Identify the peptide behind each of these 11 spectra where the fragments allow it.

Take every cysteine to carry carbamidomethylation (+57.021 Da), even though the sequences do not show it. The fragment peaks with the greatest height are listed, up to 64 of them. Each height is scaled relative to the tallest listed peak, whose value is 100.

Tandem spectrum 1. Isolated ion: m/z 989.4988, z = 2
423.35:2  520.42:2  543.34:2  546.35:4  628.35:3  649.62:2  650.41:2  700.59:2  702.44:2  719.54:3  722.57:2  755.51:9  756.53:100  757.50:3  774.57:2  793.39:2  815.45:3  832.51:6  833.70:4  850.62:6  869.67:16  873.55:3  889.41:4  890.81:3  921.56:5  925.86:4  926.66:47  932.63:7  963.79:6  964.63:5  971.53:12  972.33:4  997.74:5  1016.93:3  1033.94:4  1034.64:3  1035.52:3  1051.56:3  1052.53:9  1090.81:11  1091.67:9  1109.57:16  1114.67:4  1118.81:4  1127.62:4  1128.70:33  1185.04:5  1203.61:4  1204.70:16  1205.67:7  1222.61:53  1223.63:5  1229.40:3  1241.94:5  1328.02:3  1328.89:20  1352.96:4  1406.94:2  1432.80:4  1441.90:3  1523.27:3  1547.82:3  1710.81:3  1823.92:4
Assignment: DNCFISIMAGIPIDYIK[Label:13C(6)15N(2)]
Match probability: 99%
Alternative assignments: none in contention
Precursor mass error: -0.0 ppm
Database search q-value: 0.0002
Peak annotations: {"546.35": "y4", "756.53": "y6", "869.67": "y7", "926.66": "y8", "997.74": "y9", "1128.70": "y10", "1241.94": "y11", "1328.89": "y12", "1441.90": "y13", "650.41": "b5", "850.62": "b7", "1052.53": "b9", "1109.57": "b10", "1222.61": "b11", "1432.80": "b13", "1547.82": "b14", "1710.81": "b15", "1823.92": "b16", "719.54": "b6-H2O", "832.51": "b7-H2O", "1034.64": "b9-H2O", "1204.70": "b11-H2O", "757.50": "y6 iso1", "833.70": "b7-H2O iso1", "1223.63": "b11 iso1"}

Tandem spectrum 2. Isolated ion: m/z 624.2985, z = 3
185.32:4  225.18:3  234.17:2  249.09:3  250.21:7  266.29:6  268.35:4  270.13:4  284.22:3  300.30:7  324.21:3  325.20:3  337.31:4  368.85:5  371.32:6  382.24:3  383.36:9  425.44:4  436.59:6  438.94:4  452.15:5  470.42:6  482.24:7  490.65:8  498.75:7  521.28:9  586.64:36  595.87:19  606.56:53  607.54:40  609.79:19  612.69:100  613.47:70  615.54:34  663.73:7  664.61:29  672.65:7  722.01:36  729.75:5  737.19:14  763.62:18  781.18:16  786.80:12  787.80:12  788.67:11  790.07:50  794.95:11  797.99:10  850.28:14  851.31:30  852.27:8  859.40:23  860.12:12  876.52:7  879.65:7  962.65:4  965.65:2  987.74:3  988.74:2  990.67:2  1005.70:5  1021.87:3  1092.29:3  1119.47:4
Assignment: AVEEDR[Label:13C(6)15N(4)]DVAQTAFGAQPG
Match probability: 25%
Alternative assignments: none in contention
Peak annotations: {"876.52": "y9", "664.61": "y13++", "786.80": "y15++", "851.31": "y16++", "300.30": "b3", "612.69": "b11++", "850.28": "b16++", "284.22": "y3-NH3", "859.40": "y9-NH3", "722.01": "y14++ or b13++"}

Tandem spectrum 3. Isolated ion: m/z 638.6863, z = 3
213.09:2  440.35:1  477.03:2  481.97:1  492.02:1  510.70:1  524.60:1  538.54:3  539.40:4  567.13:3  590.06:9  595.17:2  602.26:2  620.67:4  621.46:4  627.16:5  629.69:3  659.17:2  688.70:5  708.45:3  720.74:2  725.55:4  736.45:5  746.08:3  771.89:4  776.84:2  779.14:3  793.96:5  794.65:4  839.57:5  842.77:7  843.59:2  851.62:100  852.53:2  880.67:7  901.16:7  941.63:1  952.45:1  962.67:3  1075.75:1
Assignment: LVDER[Label:13C(6)15N(4)]IPEINWVEGVK[Label:13C(6)15N(2)]
Match probability: 99%
Alternative assignments: none in contention
Precursor mass error: -0.3 ppm
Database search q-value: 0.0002
Peak annotations: {"440.35": "y4", "539.40": "y5", "725.55": "y6", "839.57": "y7", "590.06": "y10++", "851.62": "y14++", "901.16": "y15++", "736.45": "b6", "962.67": "b8", "1075.75": "b9", "538.54": "b9++", "688.70": "b11++", "880.67": "b15++"}

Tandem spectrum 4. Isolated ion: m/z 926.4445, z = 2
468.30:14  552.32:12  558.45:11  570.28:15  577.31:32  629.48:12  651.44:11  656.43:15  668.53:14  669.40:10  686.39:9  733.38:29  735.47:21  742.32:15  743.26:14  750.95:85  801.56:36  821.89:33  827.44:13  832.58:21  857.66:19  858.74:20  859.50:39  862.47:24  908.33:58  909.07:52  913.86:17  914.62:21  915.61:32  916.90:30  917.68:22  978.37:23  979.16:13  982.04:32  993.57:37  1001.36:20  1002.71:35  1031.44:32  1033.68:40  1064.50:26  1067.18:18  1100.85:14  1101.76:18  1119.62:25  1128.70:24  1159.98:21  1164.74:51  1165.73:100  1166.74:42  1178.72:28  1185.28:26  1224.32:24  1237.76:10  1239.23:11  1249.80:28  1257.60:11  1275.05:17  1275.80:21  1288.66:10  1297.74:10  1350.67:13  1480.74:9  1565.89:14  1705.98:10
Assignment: [Delta:H(2)C(2)]-IFTNTANAMEGVTDDVK
Match probability: 85%
Alternative assignments: none in contention
Precursor mass error: +1.3 ppm
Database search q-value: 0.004
Peak annotations: {"577.31": "y5", "733.38": "y7", "862.47": "y8", "993.57": "y9", "1064.50": "y10", "1178.72": "y11", "1249.80": "y12", "1350.67": "y13", "1565.89": "y15", "859.50": "b8", "1119.62": "b10", "1275.80": "b12", "1705.98": "b16", "656.43": "b6-H2O", "1257.60": "b12-H2O"}

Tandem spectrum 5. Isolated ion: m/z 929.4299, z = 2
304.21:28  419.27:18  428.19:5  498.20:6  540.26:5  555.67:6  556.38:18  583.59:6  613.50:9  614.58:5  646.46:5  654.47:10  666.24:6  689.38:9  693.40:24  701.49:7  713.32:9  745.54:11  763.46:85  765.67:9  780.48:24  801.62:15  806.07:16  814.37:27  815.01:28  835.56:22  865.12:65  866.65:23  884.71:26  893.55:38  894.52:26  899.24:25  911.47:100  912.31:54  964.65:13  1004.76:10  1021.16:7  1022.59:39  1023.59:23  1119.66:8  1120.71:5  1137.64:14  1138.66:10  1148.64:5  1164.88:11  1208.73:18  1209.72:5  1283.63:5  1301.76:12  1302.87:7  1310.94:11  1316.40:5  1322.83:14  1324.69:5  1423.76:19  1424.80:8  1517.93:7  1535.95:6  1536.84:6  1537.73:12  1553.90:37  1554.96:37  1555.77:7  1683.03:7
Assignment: KTGFTNADELSHHDER isolated at M+1
Match probability: 99%
Alternative assignments: none in contention
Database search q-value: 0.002
Peak annotations: {"304.21": "y2", "419.27": "y3", "556.38": "y4", "693.40": "y5", "780.48": "y6", "893.55": "y7", "1022.59": "y8", "1137.64": "y9", "1208.73": "y10", "1322.83": "y11", "1423.76": "y12", "814.37": "y14++", "865.12": "y15++", "835.56": "b8", "964.65": "b9", "1301.76": "b12", "1553.90": "b14", "1683.03": "b15", "763.46": "y6-NH3", "1119.66": "y9-H2O", "1283.63": "b12-H2O", "1535.95": "b14-H2O", "894.52": "y7 iso1", "1023.59": "y8 iso1", "1120.71": "y9-H2O iso1", "1138.66": "y9 iso1", "1209.72": "y10 iso1", "1302.87": "b12 iso1", "1424.80": "y12 iso1", "1554.96": "b14 iso1"}

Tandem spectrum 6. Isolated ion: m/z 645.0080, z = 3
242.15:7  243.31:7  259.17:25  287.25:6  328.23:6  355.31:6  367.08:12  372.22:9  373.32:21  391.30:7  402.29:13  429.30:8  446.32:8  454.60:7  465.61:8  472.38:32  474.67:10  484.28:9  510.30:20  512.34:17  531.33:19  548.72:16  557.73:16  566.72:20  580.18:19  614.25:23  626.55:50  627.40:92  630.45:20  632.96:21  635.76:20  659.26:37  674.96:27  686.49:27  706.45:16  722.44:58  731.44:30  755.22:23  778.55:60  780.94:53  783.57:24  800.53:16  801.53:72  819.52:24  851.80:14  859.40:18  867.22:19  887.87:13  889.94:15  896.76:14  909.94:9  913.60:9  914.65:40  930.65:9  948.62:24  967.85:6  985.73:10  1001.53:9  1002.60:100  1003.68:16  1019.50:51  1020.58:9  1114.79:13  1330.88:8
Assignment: YGAVDTVIEAIDTIVMSK[Label:13C(6)15N(2)]
Match probability: 99%
Alternative assignments: none in contention
Precursor mass error: +0.8 ppm
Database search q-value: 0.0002
Peak annotations: {"242.15": "y2", "373.32": "y3", "472.38": "y4", "686.49": "y6", "801.53": "y7", "914.65": "y8", "985.73": "y9", "391.30": "b4", "706.45": "b7", "819.52": "b8", "948.62": "b9", "1019.50": "b10", "510.30": "b10++", "674.96": "b13++", "731.44": "b14++", "780.94": "b15++", "889.94": "b17++", "355.31": "y3-H2O", "783.57": "y7-H2O", "722.44": "b14-H2O++", "1020.58": "b10 iso1"}

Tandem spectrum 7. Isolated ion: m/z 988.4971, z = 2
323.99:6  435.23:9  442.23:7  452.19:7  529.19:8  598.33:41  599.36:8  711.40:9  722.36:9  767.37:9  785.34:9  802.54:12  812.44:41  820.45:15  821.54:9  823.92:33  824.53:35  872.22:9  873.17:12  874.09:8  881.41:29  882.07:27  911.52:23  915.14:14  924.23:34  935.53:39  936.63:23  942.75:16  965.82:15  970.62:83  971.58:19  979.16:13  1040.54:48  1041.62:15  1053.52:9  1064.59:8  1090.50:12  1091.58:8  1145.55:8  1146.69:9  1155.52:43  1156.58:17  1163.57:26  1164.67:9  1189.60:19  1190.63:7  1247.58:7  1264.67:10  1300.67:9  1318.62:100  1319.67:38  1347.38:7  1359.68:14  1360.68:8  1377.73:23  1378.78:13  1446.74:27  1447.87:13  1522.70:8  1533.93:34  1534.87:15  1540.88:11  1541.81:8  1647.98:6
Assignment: NVDLSKYDEVTIYCKK isolated at M+1
Match probability: 99%
Alternative assignments: none in contention
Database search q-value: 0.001
Peak annotations: {"435.23": "y3", "598.33": "y4", "711.40": "y5", "812.44": "y6", "911.52": "y7", "1040.54": "y8", "1155.52": "y9", "1318.62": "y10", "1446.74": "y11", "1533.93": "y12", "767.37": "y12++", "823.92": "y13++", "881.41": "y14++", "442.23": "b4", "529.19": "b5", "820.45": "b7", "935.53": "b8", "1064.59": "b9", "1163.57": "b10", "1264.67": "b11", "1377.73": "b12", "1540.88": "b13", "915.14": "b15++", "1300.67": "y10-H2O", "802.54": "b7-H2O", "1145.55": "b10-H2O", "1247.58": "b11-NH3", "1359.68": "b12-H2O", "1522.70": "b13-H2O", "979.16": "precursor-H2O++", "599.36": "y4 iso1", "821.54": "b7 iso1", "936.63": "b8 iso1", "1041.62": "y8 iso1", "1156.58": "y9 iso1", "1164.67": "b10 iso1", "1319.67": "y10 iso1", "1378.78": "b12 iso1", "1447.87": "y11 iso1", "1534.87": "y12 iso1", "1541.81": "b13 iso1"}

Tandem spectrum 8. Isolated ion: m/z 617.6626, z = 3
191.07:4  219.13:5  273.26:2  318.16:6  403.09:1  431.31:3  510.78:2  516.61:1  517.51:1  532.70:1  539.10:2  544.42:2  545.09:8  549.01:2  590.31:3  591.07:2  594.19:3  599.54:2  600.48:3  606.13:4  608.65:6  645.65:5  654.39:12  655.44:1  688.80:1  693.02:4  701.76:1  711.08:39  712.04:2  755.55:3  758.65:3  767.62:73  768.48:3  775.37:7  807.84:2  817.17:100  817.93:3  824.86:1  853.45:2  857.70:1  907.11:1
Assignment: AFVILQDHTAGDDTLVK[Label:13C(6)15N(2)]
Match probability: 90%
Alternative assignments: none in contention
Precursor mass error: -0.3 ppm
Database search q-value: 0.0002
Peak annotations: {"755.55": "y7", "590.31": "y11++", "711.08": "y13++", "767.62": "y14++", "817.17": "y15++", "545.09": "y15+++", "219.13": "b2", "318.16": "b3", "431.31": "b4", "544.42": "b5", "191.07": "a2", "654.39": "y12++ or b6-H2O"}

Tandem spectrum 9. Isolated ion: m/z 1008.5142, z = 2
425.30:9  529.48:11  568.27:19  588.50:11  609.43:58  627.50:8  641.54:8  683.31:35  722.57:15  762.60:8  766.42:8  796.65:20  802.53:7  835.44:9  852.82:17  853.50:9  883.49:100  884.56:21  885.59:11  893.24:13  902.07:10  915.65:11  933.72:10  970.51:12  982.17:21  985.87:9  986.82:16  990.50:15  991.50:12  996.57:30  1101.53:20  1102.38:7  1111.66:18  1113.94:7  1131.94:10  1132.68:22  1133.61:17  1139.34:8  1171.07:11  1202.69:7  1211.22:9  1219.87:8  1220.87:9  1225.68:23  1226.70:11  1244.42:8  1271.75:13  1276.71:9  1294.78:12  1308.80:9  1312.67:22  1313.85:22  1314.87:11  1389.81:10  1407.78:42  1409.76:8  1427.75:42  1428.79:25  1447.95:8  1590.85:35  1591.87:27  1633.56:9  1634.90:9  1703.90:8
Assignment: ILELM[Oxidation]EAVDTYIPTPER[Label:13C(6)15N(4)]
Match probability: 80%
Alternative assignments: none in contention
Peak annotations: {"609.43": "y5", "722.57": "y6", "986.82": "y8", "1101.53": "y9", "1271.75": "y11", "915.65": "b8", "1294.78": "b11", "1407.78": "b12", "627.50": "y11-H2O++", "1276.71": "b11-H2O", "1389.81": "b12-H2O", "588.50": "a5", "1102.38": "y9 iso1"}

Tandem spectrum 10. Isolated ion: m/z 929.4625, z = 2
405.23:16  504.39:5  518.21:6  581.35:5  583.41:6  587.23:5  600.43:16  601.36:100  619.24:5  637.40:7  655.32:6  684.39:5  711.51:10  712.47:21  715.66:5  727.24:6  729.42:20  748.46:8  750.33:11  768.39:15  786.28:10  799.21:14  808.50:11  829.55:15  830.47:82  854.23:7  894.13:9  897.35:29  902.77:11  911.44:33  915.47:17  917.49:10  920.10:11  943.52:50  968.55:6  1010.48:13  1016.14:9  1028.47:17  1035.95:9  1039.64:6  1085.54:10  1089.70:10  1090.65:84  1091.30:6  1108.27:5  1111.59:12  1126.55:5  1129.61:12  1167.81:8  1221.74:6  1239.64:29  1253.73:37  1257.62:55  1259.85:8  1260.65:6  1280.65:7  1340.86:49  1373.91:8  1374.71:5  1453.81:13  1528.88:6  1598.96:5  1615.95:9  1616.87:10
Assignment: IESGMSYFITQPVYSK[Label:13C(6)15N(2)]
Match probability: 99%
Alternative assignments: none in contention
Precursor mass error: -0.3 ppm
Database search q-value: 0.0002
Peak annotations: {"405.23": "y3", "504.39": "y4", "601.36": "y5", "729.42": "y6", "830.47": "y7", "943.52": "y8", "1090.65": "y9", "1253.73": "y10", "1340.86": "y11", "1528.88": "y13", "1615.95": "y14", "808.50": "y14++", "518.21": "b5", "768.39": "b7", "915.47": "b8", "1028.47": "b9", "1129.61": "b10", "1257.62": "b11", "1616.87": "b14", "583.41": "y5-H2O", "711.51": "y6-H2O", "712.47": "y6-NH3", "587.23": "b6-H2O", "750.33": "b7-H2O", "897.35": "b8-H2O", "1010.48": "b9-H2O", "1111.59": "b10-H2O", "1239.64": "b11-H2O", "1453.81": "b13 or y12-H2O"}

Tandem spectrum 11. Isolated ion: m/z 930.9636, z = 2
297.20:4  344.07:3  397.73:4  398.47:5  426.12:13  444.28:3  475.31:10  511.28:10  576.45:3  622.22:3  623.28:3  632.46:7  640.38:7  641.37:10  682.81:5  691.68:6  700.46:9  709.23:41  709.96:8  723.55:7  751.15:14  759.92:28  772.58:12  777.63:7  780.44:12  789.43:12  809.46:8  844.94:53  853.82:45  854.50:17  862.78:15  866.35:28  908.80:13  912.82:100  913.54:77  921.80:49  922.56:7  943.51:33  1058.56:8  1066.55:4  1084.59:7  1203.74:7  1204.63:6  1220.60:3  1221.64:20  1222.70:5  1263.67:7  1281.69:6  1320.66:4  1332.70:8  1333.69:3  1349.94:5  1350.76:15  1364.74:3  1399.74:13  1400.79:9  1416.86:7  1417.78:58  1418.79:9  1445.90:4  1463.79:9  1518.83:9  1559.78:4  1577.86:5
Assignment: ENVTPVYDR[Label:13C(6)15N(4)]HELNEK[Label:13C(6)15N(2)]
Match probability: 99%
Alternative assignments: none in contention
Precursor mass error: -0.3 ppm
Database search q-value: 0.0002
Peak annotations: {"511.28": "y4", "777.63": "y6", "943.51": "y7", "1058.56": "y8", "1320.66": "y10", "1417.78": "y11", "709.23": "y11++", "1518.83": "y12", "759.92": "y12++", "809.46": "y13++", "866.35": "y14++", "444.28": "b4", "1084.59": "b9", "1350.76": "b11", "1463.79": "b12", "1577.86": "b13", "789.43": "b13++", "853.82": "b14++", "1399.74": "y11-H2O", "700.46": "y11-H2O++", "751.15": "y12-H2O++", "426.12": "b4-H2O", "1066.55": "b9-H2O", "1332.70": "b11-H2O", "1559.78": "b13-H2O", "780.44": "b13-H2O++", "844.94": "b14-H2O++", "1221.64": "y9 or b10", "921.80": "precursor-H2O++", "1400.79": "y11-H2O iso1", "1418.79": "y11 iso1"}

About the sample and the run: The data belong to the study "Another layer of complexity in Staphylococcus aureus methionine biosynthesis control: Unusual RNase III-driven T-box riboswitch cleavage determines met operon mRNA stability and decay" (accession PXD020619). The biological material was derived from Staphylococcus aureus subsp. aureus str. Newman. Proteins were cut into peptides with trypsin. Fragment m/z values are accurate only to about 0.5.